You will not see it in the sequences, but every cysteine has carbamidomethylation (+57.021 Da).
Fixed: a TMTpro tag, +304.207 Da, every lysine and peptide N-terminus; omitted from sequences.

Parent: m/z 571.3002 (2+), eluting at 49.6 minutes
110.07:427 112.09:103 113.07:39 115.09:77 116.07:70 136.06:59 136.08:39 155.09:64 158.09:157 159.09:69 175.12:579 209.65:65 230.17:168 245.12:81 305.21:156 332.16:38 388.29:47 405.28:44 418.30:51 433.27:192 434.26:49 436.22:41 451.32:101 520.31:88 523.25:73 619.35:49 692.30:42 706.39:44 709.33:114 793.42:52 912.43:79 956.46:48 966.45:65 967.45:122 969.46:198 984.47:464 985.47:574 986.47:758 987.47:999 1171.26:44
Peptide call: QWSSSSR
How sure: secure, 99%
Modified residues: only the fixed ones
Chemical formula: C42[13C]7H77N13[15N]2O16
Precursor mass error: +0.9 ppm
Bonds covered: 5 of 6
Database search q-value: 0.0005
Precursor neutral mass: 1140.586 Da
Residues whose order the peaks leave open: none
Matched peaks: 175.12 y1; 436.22 y4; 523.25 y5; 709.33 y6; 433.27 b1; 619.35 b2; 706.39 b3; 793.42 b4; 158.09 y1-17; 245.12 y2-17; 332.16 y3-17; 692.30 y6-17; 405.28 a1; 112.09 immonium R-17; 159.09 immonium W; 305.21 tag ion

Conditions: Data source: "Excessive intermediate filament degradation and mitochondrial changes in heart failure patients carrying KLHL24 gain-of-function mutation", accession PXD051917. Organism of origin: Homo sapiens. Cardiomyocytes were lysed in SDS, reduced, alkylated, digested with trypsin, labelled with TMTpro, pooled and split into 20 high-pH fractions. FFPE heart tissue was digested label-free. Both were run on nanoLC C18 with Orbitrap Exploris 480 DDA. Cleaved with trypsin. Data were collected with HCD fragmentation on Orbitrap Exploris 480.